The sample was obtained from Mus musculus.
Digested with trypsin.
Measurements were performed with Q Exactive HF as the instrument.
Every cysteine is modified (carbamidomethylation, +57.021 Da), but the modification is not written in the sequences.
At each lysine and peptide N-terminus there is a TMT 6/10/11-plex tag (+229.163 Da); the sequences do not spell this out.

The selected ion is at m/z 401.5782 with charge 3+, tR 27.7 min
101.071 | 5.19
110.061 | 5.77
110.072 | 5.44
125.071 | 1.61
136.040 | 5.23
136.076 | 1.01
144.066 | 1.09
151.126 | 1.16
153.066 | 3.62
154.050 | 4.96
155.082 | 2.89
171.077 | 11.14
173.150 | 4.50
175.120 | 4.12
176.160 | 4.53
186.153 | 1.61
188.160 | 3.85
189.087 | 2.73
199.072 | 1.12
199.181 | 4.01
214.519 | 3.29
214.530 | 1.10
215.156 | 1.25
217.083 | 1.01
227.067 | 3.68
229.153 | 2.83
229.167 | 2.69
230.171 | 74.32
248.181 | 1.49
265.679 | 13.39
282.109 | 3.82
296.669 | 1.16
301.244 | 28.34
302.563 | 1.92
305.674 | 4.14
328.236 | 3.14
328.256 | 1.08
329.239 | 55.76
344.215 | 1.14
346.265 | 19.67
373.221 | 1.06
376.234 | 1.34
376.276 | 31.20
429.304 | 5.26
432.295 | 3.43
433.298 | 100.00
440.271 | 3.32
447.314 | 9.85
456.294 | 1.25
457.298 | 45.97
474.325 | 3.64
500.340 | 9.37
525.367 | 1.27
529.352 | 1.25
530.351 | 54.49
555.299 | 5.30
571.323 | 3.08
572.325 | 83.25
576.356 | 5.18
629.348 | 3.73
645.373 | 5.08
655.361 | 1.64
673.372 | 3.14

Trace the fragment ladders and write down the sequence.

The neutral mass is 1201.713 Da for the 3+ precursor at m/z 401.5782.

y series read C-terminus first; origin at water plus a proton (19.018):
y1 376.276: +357.258 = K(+229.16)
y2 433.298: +57.022 = G
y3 530.351: +97.053 = P
Subtracting the last y ion from MH+: 672.37 = unidentified residues

Here is the b series, read from the N-terminus and starting from a proton (1.007):
b1 329.239: +328.232 = V with the terminal +229.16
b2 457.298: +128.059 = Q
b3 572.325: +115.027 = D
b4 673.372: +101.047 = T
The gap from the last b ion to the whole peptide (MH+, less water) is 511.34, which corresponds to unidentified residues

The match is VQDTPGK (calculated mass 1201.707 Da).

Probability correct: 0.99
Peaks accounted for:
376.28,y1+
433.30,y2+
530.35,y3+
265.68,y3++
329.24,b1+
457.30,b2+
572.33,b3+
673.37,b4+
440.27,b2-NH3+
555.30,b3-NH3+
655.36,b4-H2O+
301.24,a1+
429.30,a2+
645.37,a4+
155.08,PG internal
189.09,DT-CO internal
199.07,DT-H2O internal
217.08,DT internal
101.07,immonium Q
230.17,whole tag